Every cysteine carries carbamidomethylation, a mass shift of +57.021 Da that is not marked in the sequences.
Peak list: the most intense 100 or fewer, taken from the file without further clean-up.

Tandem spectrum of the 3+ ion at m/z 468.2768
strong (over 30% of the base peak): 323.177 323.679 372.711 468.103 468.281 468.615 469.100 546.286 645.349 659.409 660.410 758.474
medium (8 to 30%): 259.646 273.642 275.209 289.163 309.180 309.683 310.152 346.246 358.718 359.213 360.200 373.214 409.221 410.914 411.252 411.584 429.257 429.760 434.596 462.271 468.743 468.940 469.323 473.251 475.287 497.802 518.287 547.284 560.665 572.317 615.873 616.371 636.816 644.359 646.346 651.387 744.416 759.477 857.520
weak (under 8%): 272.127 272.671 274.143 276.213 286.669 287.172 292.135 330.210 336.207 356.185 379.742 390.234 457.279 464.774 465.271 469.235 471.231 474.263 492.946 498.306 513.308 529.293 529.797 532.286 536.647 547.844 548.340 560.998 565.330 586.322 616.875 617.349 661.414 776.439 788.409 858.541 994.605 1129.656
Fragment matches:
659.409  y6
468.281  precursor(3+)
645.349  b6
546.286  b5
323.177  b6(2+)
468.615  precursor(3+) iso1
758.474  y7
660.410  y6 iso1
372.711  b7(2+)
323.679  b6(2+) iso1
615.873  y11(2+)
410.914  y11(3+)
273.642  b5(2+)
616.371  y11(2+) iso1
646.346  b6 iso1
759.477  y7 iso1
475.287  y4
547.284  b5 iso1
373.214  b7(2+) iso1
409.221  b4
429.257  b8(2+)
310.152  b3
346.246  y3
744.416  b7
518.287  a5
434.596  y12(3+)
651.387  y12(2+)
411.252  y11(3+) iso1
275.209  y2
497.802  y9(2+)
462.271  precursor-H2O(3+)
429.760  b8(2+) iso1
411.584  y11(3+) iso2
994.605  y9
661.414  y6 iso2
379.742  y7(2+)
330.210  y6(2+)
529.293  b10(2+)
274.143  b5(2+) iso1
464.774  b9(2+)
617.349  a6
465.271  b9(2+) iso1
529.797  b10(2+) iso1
616.875  y11(2+) iso2
457.279  y4-H2O
498.306  y9(2+) iso1
276.213  y2 iso1
292.135  b3-H2O
Best hit: TAHVHVVLAEAKK (0.99)
Modified residues: none; Calculated monoisotopic mass: 1401.8092 Da; Precursor mass error: -0.5 ppm; Share of listed intensity explained: 69%; Cleavages seen: 11 of 12; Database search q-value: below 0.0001; Source protein: Large ribosomal subunit protein uL22 (rplV, Q1D770); Position in protein: 102-114; Neutral mass: 1401.809 Da; Order not shown by the fragments: none

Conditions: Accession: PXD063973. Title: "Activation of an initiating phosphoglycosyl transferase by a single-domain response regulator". This sample is of Myxococcus xanthus DK 1622 origin. Protease: trypsin. Peptides were fragmented with HCD and the spectra were recorded on Orbitrap Exploris 480.